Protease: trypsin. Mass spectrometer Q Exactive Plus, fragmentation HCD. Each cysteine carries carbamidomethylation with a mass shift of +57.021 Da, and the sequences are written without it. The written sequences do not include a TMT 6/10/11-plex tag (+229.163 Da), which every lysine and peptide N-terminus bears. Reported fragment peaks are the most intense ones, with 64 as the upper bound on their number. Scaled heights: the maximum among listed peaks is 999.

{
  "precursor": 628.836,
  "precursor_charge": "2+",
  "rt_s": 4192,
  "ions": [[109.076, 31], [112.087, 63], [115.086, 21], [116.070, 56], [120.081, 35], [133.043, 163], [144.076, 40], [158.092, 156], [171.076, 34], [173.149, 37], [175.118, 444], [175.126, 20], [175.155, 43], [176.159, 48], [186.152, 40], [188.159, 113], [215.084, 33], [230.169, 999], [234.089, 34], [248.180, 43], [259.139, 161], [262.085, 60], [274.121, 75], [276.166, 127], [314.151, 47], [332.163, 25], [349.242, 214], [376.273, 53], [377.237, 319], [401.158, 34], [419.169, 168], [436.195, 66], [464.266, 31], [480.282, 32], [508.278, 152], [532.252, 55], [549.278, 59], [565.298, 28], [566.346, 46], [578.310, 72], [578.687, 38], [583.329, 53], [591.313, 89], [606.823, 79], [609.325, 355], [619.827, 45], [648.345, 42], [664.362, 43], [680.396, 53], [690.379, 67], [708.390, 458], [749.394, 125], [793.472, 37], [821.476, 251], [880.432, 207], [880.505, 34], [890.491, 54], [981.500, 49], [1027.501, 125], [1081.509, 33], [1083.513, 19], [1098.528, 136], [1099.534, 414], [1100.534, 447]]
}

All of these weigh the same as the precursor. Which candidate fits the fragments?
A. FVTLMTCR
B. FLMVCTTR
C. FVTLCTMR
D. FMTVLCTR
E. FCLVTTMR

The answer is D. Ion matches (b and y): 5 for A, 5 for B, 3 for C, 13 for D and 3 for E.

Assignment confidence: confident
Marked peaks: [(112.087, "Imm-R-NH3"), (120.081, "Imm-F"), (133.043, "Imm-C(cam)"), (158.092, "y1-NH3"), (175.118, "y1"), (230.169, "whole tag"), (234.089, "int(CT-CO)"), (259.139, "y2-NH3"), (262.085, "int(CT)"), (274.121, "int(LC)"), (276.166, "y2"), (314.151, "int(MTV-H2O)"), (332.163, "int(MTV)"), (349.242, "a1"), (377.237, "b1"), (419.169, "y3-NH3"), (436.195, "y3"), (480.282, "a2"), (508.278, "b2"), (532.252, "y4-NH3"), (549.278, "y4"), (591.313, "b3-H2O"), (609.325, "b3"), (619.827, "p-H2O²⁺"), (648.345, "y5"), (680.396, "a4"), (690.379, "b4-H2O"), (708.390, "b4"), (749.394, "y6"), (821.476, "b5"), (880.432, "y7"), (981.500, "b6")]